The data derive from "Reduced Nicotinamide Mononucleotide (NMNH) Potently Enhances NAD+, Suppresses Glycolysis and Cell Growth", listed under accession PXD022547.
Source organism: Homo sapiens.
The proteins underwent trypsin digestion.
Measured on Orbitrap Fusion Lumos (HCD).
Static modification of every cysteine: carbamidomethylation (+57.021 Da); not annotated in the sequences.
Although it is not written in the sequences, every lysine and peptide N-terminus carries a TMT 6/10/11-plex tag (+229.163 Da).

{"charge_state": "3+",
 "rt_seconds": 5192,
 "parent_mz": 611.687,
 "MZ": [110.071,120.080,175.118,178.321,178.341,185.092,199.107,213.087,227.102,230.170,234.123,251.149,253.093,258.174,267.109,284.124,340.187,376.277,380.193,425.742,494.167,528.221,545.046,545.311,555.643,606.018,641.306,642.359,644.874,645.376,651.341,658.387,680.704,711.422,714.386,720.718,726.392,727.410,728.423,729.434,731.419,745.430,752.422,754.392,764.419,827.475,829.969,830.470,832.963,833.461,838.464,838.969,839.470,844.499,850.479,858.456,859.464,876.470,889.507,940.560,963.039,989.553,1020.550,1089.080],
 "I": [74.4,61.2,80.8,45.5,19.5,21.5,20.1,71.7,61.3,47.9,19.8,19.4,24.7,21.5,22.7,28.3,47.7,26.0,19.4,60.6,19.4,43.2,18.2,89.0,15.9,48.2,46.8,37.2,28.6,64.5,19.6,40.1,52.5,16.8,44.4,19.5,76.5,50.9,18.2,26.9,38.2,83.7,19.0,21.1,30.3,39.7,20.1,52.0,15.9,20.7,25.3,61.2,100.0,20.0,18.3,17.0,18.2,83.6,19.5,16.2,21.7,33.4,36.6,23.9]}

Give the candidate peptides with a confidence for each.
TVDISMILSEAIRR
Confidence in the match: 99%
Alternatives: none found

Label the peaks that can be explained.
175.118 [y1] | 258.174 [y4²⁺] | 731.419 [y6] | 844.499 [y7] | 644.874 [y11²⁺] | 545.311 [b3] | 745.430 [b5] | 876.470 [b6] | 989.553 [b7] | 829.969 [b13²⁺] | 714.386 [y6-NH3] | 827.475 [y7-NH3] | 940.560 [y8-NH3] | 858.456 [b6-H2O] | 230.170 [cleaved tag] | 859.464 [b6-H2O isotope]

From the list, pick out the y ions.
y1, y4, y6, y7 and y11.

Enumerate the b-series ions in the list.
b3, b5, b6, b7 and b13.